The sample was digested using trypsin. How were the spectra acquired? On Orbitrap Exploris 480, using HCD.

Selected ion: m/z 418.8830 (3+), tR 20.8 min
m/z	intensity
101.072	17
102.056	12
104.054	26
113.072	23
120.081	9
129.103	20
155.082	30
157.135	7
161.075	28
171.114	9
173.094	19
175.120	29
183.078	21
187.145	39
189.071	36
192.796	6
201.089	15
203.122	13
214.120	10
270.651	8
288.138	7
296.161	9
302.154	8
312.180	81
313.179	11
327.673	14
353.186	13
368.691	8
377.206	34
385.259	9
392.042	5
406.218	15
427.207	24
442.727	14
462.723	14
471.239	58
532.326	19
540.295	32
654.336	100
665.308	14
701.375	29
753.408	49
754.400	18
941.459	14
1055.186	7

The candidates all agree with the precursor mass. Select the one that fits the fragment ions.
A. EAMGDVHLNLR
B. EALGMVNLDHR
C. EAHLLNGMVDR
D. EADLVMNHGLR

B, i.e. EALGMVNLDHR. Matched b and y ions per candidate: 2 for A, 12 for B, 2 for C and 2 for D.

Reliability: very strong
Assignments: y1 175.120, y2 312.180, y3 427.207, y4 540.295, y4++ 270.651, y5 654.336, y5++ 327.673, y6 753.408, y6++ 377.206, y7++ 442.727, y8++ 471.239, b2 201.089, y6-NH3++ 368.691, y8-NH3++ 462.723, b2-H2O 183.078, b3-H2O 296.161, b4-H2O 353.186, a1 102.056, a2 173.094, int(GM-CO) 161.075, int(LG) 171.114, int(GM) 189.071, int(VN) 214.120, int(GMV) 288.138, int(LGM) 302.154, imm. M 104.054